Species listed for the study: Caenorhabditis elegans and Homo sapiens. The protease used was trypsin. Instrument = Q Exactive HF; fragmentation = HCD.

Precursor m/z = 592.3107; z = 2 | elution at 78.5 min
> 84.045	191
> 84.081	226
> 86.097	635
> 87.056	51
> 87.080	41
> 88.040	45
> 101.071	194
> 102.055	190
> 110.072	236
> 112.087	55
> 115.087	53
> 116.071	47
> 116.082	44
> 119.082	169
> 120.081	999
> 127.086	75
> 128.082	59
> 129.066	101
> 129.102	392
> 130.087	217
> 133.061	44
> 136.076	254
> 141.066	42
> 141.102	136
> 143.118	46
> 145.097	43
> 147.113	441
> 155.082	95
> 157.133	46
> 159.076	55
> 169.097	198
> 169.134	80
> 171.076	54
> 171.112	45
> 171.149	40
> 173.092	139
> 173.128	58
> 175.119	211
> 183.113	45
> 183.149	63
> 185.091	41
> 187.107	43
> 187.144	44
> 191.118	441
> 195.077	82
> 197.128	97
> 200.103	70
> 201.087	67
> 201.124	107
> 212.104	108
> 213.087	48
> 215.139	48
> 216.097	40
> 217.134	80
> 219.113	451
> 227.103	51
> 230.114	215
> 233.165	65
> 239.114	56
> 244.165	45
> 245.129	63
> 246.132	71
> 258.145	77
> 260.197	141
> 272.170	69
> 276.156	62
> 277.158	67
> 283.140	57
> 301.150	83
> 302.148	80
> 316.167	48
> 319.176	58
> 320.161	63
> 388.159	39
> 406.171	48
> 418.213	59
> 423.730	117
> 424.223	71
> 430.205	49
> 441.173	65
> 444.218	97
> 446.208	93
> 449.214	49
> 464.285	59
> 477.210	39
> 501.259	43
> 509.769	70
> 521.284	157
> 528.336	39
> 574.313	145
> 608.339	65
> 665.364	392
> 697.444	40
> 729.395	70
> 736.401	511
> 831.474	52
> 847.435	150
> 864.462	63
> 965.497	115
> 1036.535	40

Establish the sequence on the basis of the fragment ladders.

A neutral mass of 1182.607 Da follows from the precursor at m/z 592.3107 with charge 2+.

We read the y series from the C-terminus, starting from water plus a proton (19.018):
y1 147.113: +128.095 = K
y2 260.197: +113.084 = L/I
y4 464.285: +204.088 = possibly F + G
y6 608.339: +144.054 = possibly G + S
y7 665.364: +57.025 = G
y8 736.401: +71.037 = A
y9 864.462: +128.061 = Q
y10 965.497: +101.035 = T
y11 1036.535: +71.038 = A
Whole peptide (MH+) minus the last y ion: 147.08 = F

b ladder as read from the N-terminus, with a proton (1.007) as the base:
b2 219.113: +218.106 = possibly A + F
b3 320.161: +101.048 = T

That gives FATQAG[144.054 Da][204.088 Da]LK; these steps do not settle the rest. I and L are not distinguished.

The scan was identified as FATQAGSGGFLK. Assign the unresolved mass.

- SG: calculated 144.053, observed 144.054
- GF: calculated 204.090, observed 204.088
The whole peptide comes to 1182.603 Da, against 1182.607 measured.

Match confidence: 99%
Annotation: y1 147.113, y2 260.197, y4 464.285, y6 608.339, y7 665.364, y8 736.401, y9 864.462, y10 965.497, y11 1036.535, b2 219.113, b3 320.161, y1-H2O 129.102, y1-NH3 130.087, y9-NH3 847.435, y9-H2O²⁺ 423.730, y9-NH3²⁺ 424.223, y11-H2O²⁺ 509.769, b3-H2O 302.148, b4-H2O 430.205, a2 191.118, internal AG 129.066, internal AT-CO 145.097, internal AT-H2O 155.082, internal AT 173.092, internal QA 200.103, internal TQ-H2O 212.104, internal AGS 216.097, internal TQ 230.114, internal ATQ-H2O 283.140, internal ATQ 301.150, imm Q-NH3 84.045, imm K-NH3 84.081, imm L/I 86.097, imm Q 101.071, imm F 120.081